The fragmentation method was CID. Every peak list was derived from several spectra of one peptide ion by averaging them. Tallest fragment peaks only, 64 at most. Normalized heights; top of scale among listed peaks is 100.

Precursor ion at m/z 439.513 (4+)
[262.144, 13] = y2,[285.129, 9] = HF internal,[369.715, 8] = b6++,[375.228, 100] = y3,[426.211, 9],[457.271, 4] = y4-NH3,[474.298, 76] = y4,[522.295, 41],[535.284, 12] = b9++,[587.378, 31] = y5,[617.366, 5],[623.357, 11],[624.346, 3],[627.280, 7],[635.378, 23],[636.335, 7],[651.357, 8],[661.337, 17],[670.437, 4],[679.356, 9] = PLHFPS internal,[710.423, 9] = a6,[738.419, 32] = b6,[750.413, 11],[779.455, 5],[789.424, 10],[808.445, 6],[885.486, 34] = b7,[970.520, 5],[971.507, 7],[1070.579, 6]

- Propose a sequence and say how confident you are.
  VYKPLHFPSVLVLSR (99%)

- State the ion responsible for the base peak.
  Ion y3 is the peak at m/z 375.228: the last 3 residues (LSR), charge 1+.

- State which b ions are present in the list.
  b6, b7 and b9.